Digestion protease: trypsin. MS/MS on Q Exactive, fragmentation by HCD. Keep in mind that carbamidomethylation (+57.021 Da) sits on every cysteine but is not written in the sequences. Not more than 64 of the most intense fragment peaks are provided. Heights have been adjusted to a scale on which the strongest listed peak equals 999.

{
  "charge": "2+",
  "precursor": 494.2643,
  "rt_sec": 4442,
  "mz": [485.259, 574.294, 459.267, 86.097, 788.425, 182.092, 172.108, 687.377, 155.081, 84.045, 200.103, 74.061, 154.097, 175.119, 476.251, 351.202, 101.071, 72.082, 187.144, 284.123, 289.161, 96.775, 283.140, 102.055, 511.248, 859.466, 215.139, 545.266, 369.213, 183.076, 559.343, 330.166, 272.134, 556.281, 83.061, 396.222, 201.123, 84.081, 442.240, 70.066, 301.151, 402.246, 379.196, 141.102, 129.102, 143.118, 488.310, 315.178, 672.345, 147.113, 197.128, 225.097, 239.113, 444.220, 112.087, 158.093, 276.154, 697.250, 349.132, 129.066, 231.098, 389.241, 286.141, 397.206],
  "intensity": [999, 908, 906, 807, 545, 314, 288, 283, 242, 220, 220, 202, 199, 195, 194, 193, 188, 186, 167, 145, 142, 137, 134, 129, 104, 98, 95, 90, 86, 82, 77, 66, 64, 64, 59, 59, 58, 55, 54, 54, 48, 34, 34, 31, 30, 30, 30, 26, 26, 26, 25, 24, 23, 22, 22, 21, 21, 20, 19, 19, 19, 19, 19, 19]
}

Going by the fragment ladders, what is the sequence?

The neutral mass is 986.514 Da for the 2+ precursor at m/z 494.2643.

The y series goes from the C-terminus, and its starting value is water plus a proton (19.018):
y1 175.119: +156.101 = R
y2 289.161: +114.042 = N
y3 402.246: +113.085 = L/I
y4 459.267: +57.021 = G
y5 574.294: +115.027 = D
y6 687.377: +113.083 = L/I
y7 788.425: +101.048 = T
y8 859.466: +71.041 = A
Difference between MH+ and the last y ion: 128.06 = Q

b series, read from the N-terminus, beginning at a proton (1.007):
b2 200.103: +199.096 = a gap that could be A + Q
b3 301.151: +101.048 = T

Peptide matched to the spectrum: QATLDGINR, computed mass 986.515 Da. The mass differences alone cannot distinguish L from I.

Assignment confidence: secure, 99%
Peak identities: 74.061 imm(T), 84.045 imm(Q-17), 86.097 imm(L/I), 101.071 a1, 112.087 imm(R-17), 158.093 y1-17, 172.108 a2, 175.119 y1, 182.092 b2-18, 183.076 b2-17, 187.144 internal-TL-28, 197.128 internal-TL-18, 200.103 b2, 215.139 internal-TL, 272.134 y2-17, 283.140 b3-18, 284.123 b3-17, 286.141 internal-LDG, 289.161 y2, 301.151 b3, 330.166 internal-TLD, 396.222 b4-18, 397.206 b4-17, 402.246 y3, 442.240 y4-17, 459.267 y4, 485.259 parent-18^2+, 511.248 b5-18, 556.281 y5-18, 574.294 y5, 687.377 y6, 788.425 y7, 859.466 y8